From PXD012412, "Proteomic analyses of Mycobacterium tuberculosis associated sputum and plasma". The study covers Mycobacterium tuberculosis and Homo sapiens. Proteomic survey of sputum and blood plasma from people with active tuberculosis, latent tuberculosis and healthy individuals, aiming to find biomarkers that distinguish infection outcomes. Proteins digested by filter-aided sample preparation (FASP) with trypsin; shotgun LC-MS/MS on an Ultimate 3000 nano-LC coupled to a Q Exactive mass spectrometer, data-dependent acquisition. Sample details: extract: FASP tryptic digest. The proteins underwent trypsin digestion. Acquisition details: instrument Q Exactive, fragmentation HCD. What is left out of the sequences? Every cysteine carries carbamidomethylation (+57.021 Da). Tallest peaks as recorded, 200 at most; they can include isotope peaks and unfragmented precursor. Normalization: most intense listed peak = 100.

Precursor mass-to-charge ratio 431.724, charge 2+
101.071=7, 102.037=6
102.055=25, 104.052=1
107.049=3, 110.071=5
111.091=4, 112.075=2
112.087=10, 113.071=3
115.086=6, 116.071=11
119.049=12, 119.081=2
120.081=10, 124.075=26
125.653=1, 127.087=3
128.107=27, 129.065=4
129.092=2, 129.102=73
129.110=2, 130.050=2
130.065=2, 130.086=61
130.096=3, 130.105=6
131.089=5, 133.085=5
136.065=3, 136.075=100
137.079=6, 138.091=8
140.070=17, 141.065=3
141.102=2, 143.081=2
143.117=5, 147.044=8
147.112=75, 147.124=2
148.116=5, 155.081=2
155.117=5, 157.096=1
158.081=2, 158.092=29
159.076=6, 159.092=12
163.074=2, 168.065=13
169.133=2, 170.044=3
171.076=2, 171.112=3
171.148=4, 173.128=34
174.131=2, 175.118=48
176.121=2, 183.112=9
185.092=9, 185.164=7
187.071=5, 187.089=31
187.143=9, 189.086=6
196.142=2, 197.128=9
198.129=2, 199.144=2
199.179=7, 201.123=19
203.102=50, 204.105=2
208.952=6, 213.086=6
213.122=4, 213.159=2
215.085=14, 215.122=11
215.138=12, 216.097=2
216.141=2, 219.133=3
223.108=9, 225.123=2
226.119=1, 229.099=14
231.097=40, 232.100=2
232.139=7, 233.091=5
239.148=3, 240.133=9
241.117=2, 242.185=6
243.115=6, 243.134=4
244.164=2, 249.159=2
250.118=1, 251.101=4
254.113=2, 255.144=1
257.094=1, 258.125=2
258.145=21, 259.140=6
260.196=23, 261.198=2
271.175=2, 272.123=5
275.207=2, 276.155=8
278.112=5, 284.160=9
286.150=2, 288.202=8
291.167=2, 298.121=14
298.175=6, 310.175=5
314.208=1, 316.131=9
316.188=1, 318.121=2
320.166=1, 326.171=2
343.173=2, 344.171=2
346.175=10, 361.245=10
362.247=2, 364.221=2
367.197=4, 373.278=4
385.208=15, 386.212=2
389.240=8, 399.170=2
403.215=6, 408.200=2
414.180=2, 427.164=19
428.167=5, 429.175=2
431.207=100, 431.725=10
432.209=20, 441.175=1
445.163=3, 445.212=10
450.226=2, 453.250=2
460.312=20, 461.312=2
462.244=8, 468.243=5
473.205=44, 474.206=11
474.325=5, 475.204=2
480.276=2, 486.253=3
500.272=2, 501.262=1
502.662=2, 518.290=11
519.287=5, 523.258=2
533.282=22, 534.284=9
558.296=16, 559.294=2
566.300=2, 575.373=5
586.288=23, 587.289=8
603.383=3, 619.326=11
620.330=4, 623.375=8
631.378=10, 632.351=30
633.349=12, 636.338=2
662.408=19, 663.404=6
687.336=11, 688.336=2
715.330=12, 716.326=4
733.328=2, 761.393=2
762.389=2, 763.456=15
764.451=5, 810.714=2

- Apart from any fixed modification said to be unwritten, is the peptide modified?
  No, nothing to report.

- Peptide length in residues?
  Its length is 7 residues.

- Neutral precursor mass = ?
  861.433 Da [(m/z − 1.00728) × 2].

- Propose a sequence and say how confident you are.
  #1 TEVAWTR (95%)

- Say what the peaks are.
  imm(E)	102.06
imm(R-NH3)	112.09
y1-NH3	158.09
imm(W)	159.09
y1	175.12
y1 M+1	176.12
a2	203.10
a2 M+1	204.11
b2-H2O	213.09
b2	231.10
b2 M+1	232.10
y2-NH3	259.14
p++	431.73
y3	462.24
y4	533.28
y4 M+1	534.28
y5	632.35
y6	761.39

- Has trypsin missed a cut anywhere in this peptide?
  None.

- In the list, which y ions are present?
  y1, y3, y4, y5 and y6.

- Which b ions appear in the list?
  b2.